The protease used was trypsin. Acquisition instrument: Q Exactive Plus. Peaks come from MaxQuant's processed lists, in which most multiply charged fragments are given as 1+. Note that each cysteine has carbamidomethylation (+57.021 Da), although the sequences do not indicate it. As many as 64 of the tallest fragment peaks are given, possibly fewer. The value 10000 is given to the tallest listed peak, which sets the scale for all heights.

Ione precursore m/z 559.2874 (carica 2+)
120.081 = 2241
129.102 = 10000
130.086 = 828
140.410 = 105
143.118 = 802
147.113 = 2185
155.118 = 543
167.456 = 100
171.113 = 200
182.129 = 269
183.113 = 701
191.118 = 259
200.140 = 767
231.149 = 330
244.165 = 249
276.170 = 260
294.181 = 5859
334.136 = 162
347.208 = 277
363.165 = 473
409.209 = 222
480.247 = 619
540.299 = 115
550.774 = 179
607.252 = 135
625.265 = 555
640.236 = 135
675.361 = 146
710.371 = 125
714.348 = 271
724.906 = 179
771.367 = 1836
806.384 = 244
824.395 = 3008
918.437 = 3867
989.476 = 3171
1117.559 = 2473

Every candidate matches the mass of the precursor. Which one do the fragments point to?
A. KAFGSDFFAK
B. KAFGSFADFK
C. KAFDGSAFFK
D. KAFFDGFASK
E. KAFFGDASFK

Candidate B, KAFGSFADFK. Number of matched b and y ions: 7 for A, 11 for B, 8 for C, 6 for D and 8 for E.

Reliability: 99%
Explained peaks: F immonium (120.081) | y1-H2O (129.102) | y1-NH3 (130.086) | y1 (147.113) | b2-H2O (182.129) | b2-NH3 (183.113) | b2 (200.140) | y2-H2O (276.170) | y2 (294.181) | b3 (347.208) | AFGS internal (363.165) | y3 (409.209) | y4 (480.247) | precursor-NH3(2+) (550.774) | y6 (714.348) | y7 (771.367) | b8-H2O (806.384) | b8 (824.395) | y8 (918.437) | y9 (989.476)